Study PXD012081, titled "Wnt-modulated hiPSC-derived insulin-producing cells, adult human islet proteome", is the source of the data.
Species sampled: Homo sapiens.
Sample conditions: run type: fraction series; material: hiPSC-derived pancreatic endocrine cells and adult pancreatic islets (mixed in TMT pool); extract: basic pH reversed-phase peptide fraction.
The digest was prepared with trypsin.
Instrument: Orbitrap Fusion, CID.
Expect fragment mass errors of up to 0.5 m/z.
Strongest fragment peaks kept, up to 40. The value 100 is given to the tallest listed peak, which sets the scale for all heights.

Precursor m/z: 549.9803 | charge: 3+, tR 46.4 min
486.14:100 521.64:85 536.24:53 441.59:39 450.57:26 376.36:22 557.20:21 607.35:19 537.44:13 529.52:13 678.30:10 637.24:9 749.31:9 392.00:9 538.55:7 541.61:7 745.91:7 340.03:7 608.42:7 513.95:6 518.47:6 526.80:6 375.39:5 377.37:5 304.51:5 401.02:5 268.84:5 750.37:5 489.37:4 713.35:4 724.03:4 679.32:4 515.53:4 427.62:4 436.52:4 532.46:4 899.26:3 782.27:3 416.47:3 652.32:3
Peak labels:
376.36: y1 +K[TMT6plex]
536.24: y2 +C[Carbamidomethyl]
607.35: y3 +A
678.30: y4 +A
749.31: y5 +A
375.39: y5++
532.46: y8++ +QSV
713.35: b4
450.57: b6++ +SV
486.14: b7++ +A
521.64: b8++ +A
637.24: b10++ +AC[Carbamidomethyl]
392.00: b5-H2O++
441.59: b6-H2O++
557.20: b9++ or a3
377.37: y1 M+1
537.44: y2 M+1
608.42: y3 M+1
679.32: y4 M+1
750.37: y5 M+1
Call: [TMT6plex]-NQLQSVAAAC[Carbamidomethyl]K[TMT6plex] [confident]
Formula: C64[13C]8H124N18[15N]2O21S
Monoisotopic mass: 1646.9180 Da
Precursor mass error: +0.7 ppm
Matched intensity: 81%
Bonds covered: 7 of 10
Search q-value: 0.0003
Species: Homo sapiens